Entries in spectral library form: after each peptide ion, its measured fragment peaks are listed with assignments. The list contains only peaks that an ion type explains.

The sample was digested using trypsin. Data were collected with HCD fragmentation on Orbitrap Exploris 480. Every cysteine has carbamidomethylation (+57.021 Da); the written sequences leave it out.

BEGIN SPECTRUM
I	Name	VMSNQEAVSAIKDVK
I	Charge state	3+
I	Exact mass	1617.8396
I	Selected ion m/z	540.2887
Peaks
101.07;20[imm(Q)]  102.06;16[imm(E)]  104.05;14[imm(M)]  129.10;53[y1-H2O]  130.09;8[y1-NH3]  147.11;21[y1]
202.08;8[internal SN]  203.12;100[a2]  231.12;26[b2]  246.18;48[y2]  330.14;7[internal SNQ]  361.21;7[y3]
489.30;10[y4]  585.33;7[y11-H2O++]  585.83;10[y11-NH3++]  594.34;9[y11++]  602.39;7[y5]  651.36;13[y12++]
673.43;8[y6]  686.36;15[y13-NH3++]  694.87;87[y13++]  859.53;21[y8]  930.57;26[y9]  1059.61;18[y10]
END SPECTRUM
Assignment confidence: 0.99